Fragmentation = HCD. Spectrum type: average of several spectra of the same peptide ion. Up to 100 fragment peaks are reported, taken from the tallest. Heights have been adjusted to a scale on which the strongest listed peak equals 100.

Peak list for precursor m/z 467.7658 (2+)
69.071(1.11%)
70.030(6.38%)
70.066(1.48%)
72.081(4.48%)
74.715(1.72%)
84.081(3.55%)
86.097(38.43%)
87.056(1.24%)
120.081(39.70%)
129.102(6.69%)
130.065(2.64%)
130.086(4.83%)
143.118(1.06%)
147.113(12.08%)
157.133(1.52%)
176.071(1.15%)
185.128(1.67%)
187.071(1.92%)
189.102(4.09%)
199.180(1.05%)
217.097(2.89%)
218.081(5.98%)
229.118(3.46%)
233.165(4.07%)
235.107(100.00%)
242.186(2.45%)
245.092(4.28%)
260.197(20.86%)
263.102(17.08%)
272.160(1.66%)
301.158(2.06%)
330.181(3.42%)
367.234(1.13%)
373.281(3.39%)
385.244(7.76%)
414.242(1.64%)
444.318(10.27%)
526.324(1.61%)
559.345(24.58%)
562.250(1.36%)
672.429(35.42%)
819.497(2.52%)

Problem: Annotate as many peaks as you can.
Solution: immonium K-NH3 84.081, immonium L/I 86.097, immonium F 120.081, y1-H2O 129.102, y1-NH3 130.086, y1 147.113, internal AI-CO 157.133, internal AI 185.128, internal DA 187.071, internal ID 229.118, a2 235.107, y2-H2O 242.186, b2-H2O 245.092, y2 260.197, b2 263.102, y3 373.281, y4 444.318, y5 559.345, b5 562.250, y6 672.429, y7 819.497

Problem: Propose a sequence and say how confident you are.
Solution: N[Deamidated]FIDAIIK
Confidence: 99%

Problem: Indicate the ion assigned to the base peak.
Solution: For m/z 235.107, the assignment is a2: the first 2 residues (NF), charge 1+, minus CO.

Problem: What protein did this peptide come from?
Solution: Trigger factor (tig, P0A850), residues 74 to 81.

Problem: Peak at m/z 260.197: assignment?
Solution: The peak at m/z 260.197 is the ion y2, which here means the last 2 residues (IK), charge 1+.